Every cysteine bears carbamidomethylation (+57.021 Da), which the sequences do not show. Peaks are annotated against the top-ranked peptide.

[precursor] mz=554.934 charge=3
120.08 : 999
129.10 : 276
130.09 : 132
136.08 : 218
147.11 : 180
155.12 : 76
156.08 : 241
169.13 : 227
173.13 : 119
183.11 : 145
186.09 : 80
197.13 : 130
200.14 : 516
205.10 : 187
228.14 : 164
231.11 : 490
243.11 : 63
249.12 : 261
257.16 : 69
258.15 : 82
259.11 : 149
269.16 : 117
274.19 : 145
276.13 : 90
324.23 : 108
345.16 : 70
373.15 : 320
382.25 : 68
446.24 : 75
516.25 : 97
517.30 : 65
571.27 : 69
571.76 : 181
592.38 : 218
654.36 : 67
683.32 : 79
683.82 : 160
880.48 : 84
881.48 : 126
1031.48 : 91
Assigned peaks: 120.08 (imm(F)) | 129.10 (y1-H2O+) | 130.09 (y1-NH3+) | 147.11 (y1+) | 249.12 (a2+) | 257.16 (y2-H2O+) | 258.15 (y2-NH3+) | 259.11 (b2-H2O+) | 373.15 (b3-H2O+) | 516.25 (y8++) | 517.30 (y4+) | 571.27 (y9-H2O++) | 571.76 (y9-NH3++) | 654.36 (y5+) | 1031.48 (y8+)
First choice: EFNLQDFDHLEQK
P(correct): 90%
Modified residues: none | Chemical formula: C74H107N19O25 | Calculated mass: 1661.7686 Da | Matched intensity: 43% | Backbone bonds with an ion: 4 of 12 | Neutral mass: 1661.780 Da | Order taken from the database: E1-Q5, D6-D8, L10-Q12

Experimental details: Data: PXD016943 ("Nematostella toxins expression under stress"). Taxonomy: Nematostella vectensis. Recorded for this sample: material: whole polyps (3 females pooled); strain: North Carolina population; treatment: control (20 °C, normal conditions). The proteins had been digested by trypsin. Acquisition details: instrument Q Exactive, fragmentation HCD.